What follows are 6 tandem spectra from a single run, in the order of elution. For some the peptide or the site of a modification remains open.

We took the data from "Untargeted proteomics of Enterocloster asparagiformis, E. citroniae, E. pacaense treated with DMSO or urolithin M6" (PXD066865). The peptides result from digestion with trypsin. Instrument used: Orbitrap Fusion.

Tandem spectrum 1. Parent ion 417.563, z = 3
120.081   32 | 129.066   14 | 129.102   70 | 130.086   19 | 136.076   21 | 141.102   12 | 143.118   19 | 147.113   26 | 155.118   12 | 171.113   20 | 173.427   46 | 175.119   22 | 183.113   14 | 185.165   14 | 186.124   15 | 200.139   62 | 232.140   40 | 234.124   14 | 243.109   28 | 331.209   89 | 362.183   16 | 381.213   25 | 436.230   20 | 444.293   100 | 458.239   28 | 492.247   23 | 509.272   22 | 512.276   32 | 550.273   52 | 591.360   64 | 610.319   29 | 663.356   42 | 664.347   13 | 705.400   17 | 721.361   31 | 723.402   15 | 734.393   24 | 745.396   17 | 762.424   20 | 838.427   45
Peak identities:
y1 +K	147.113
y3 +SF	381.213
y4 +Q	509.272
y5 +T	610.319
y6 +I	723.402
y7 +D	838.427
y9²⁺ +GK	512.276
y1-H2O	129.102
y1-NH3	130.086
y4-NH3	492.247
a2	200.139
imm F	120.081
Matches: {"NIGKDITQSFK": 0.99}
Modifications: none | Calculated monoisotopic mass: 1249.6667 Da

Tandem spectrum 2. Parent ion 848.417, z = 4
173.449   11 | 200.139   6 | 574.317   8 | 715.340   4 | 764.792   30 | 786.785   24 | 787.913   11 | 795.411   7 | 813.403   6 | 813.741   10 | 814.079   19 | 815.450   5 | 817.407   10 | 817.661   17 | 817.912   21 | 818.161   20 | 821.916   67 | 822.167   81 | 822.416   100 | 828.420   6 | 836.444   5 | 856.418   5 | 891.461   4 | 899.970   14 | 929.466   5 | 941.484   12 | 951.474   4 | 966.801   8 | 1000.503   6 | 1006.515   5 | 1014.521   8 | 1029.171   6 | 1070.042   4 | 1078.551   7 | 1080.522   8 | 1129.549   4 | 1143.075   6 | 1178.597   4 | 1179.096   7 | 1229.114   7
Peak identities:
y5	574.317
y7 +YV	836.444
y8 +D	951.474
y9 +E	1080.522
y13²⁺	787.913
y15-NH3²⁺	899.970
Matches: {"(ac)-AKGNNETLTAEQEM(ox)QLRQPIEDYVGEIQK": 0.55}

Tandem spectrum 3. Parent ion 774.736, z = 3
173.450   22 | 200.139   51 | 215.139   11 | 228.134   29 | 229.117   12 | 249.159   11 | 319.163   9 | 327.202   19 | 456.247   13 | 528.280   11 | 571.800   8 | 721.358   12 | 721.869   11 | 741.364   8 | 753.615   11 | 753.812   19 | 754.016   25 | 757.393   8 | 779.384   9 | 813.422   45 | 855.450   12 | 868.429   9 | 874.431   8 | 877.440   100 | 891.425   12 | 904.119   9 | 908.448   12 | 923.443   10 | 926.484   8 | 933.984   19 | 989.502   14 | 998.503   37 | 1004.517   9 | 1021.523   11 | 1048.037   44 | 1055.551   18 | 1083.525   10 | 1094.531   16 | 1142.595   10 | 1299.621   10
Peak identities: none
Matches: not identified

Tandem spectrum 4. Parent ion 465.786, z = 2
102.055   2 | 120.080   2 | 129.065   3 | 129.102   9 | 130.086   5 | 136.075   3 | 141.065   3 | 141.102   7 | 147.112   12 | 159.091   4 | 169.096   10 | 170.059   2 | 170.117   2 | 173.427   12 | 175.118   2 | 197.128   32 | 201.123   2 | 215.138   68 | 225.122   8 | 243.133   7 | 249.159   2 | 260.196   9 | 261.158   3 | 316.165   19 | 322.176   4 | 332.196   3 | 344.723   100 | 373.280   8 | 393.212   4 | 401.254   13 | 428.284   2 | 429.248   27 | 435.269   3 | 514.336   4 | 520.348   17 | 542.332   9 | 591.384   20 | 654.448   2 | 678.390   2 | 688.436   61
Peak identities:
y1 +K	147.112
y2 +I	260.196
y3 +I	373.280
y4 +F	520.348
y5 +A	591.384
y6 +P	688.436
y6²⁺	344.723
b2 +EL	243.133
y1-H2O	129.102
y1-NH3	130.086
b2-H2O	225.122
b3-H2O	322.176
b4-H2O	393.212
a1	102.055
a2	215.138
int PA-CO	141.102
int PA	169.096
int FI	261.158
int PAF	316.165
int AFI	332.196
int LPAF	429.248
int PAFII	542.332
imm F	120.080
Matches: {"ELPAFIIK": 0.95}
Modifications: none | Calculated monoisotopic mass: 929.5586 Da

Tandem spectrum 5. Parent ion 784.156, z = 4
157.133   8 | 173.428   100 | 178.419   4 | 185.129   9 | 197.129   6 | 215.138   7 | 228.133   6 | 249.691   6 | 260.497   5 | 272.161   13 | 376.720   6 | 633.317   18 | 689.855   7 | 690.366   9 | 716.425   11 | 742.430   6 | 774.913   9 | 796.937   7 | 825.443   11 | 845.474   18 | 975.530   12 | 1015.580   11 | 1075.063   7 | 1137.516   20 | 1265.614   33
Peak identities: none
Matches: unknown

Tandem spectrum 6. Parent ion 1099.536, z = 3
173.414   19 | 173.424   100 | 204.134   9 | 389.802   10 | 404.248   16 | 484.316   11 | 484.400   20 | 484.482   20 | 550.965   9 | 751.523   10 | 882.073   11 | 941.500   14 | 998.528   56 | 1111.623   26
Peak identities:
y2 +GK	204.134
y4 +SL	404.248
y8	941.500
y9 +G	998.528
y10 +I	1111.623
Matches: {"YLEM(ox)AEGYVTGIALDADDEIIGYQFVSLGK": 0.60}